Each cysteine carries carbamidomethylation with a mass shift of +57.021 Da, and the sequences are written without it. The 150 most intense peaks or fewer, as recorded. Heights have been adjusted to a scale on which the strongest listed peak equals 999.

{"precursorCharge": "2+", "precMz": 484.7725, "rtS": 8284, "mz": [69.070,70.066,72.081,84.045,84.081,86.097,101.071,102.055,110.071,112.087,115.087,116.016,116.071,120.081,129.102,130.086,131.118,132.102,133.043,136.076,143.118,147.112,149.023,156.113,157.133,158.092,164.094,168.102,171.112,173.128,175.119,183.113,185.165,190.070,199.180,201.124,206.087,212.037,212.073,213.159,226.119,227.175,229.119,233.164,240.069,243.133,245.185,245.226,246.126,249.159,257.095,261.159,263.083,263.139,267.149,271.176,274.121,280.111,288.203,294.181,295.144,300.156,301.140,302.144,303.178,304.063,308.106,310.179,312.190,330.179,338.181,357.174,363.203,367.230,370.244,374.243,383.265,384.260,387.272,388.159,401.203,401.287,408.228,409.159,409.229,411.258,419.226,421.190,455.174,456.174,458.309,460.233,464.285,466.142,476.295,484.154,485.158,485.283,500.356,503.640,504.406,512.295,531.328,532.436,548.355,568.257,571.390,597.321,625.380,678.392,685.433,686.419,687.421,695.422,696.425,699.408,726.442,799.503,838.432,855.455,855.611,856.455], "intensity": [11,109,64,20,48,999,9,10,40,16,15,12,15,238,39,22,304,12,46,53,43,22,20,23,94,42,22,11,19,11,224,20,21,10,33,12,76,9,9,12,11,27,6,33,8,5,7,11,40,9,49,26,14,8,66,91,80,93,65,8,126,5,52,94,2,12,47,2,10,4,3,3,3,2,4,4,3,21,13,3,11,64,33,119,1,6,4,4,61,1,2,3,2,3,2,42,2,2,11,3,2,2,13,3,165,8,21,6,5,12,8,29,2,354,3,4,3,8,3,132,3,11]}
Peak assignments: y1 175.119, y2 288.203, y3 401.287, y4 548.355, y5 695.422, y6 855.455, b2 274.121, b3 421.190, b4 568.257, y1-NH3 158.092, y2-NH3 271.176, y3-NH3 384.260, y4-NH3 531.328, y5-NH3 678.392, y6-NH3 838.432, a2 246.126, int IL-CO 199.180, int IL 227.175, int FI-CO 233.164, int FI 261.159, int FF-CO 267.149, int CF-CO 280.111, int FF 295.144, int CF 308.106, int FIL 374.243, int FFI 408.228, int CFF 455.174, Imm-L/I 86.097, Imm-R-NH3 112.087, Imm-F 120.081, Imm-C(cam) 133.043, int FFI M+1 409.229, int CFF M+1 456.174, y5 M+1 696.425, y6 M+1 856.455
Rank 1: LCFFILR
Reliability: confident, 99%
PTMs: only the fixed ones
Calculated monoisotopic mass: 967.5313 Da
Precursor error: -0.9 ppm
Intensity explained: 63%
Protein: Aspartate--tRNA ligase, cytoplasmic (G4VJ11)
Residues: 102-108
Measured neutral mass: 967.530 Da

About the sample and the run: The analysed material came from Schistosoma mansoni. Sample details: material: male head; time: adult, 45 days after mouse infection; sex: male. The protein sample was treated with trypsin for digestion.